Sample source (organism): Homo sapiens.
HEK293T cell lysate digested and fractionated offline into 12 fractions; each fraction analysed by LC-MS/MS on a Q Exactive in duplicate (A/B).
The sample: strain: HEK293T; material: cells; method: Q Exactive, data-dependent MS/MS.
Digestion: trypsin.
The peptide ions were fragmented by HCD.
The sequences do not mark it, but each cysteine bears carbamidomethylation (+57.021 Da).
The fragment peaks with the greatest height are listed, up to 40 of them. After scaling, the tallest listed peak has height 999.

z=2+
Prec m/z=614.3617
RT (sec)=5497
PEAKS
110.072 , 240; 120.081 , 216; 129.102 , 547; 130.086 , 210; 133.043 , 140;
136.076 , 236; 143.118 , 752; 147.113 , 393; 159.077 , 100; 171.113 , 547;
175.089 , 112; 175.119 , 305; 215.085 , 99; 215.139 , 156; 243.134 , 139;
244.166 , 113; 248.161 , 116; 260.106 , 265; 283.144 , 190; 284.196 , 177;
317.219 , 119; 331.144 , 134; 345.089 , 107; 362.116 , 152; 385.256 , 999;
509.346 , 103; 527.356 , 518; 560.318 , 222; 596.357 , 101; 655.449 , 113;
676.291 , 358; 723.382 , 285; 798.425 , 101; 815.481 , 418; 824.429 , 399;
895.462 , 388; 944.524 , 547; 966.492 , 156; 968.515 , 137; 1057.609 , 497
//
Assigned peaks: 147.113 [y1+], 317.219 [y3+], 527.356 [y5+], 655.449 [y6+], 815.481 [y7+], 944.524 [y8+], 1057.609 [y9+], 171.113 [b2+], 284.196 [b3+], 798.425 [b7+], 968.515 [b9+], 129.102 [y1-H2O+], 130.086 [y1-NH3+], 143.118 [a2+], 215.139 [internal-LE-CO], 243.134 [internal-LE], 133.043 [imm. C(cam)]
Top candidate: AVLECKPLGIK (almost certain)
Precursor mass error: +2.6 ppm
Share of listed intensity explained: 51%
Bond coverage: 9 of 10
Protein: E3 ubiquitin-protein ligase RNF213 (RNF213, Q63HN8)
Residues: 4344-4354
Precursor neutral mass: 1226.709 Da
Stretches of unproven order: A1-V2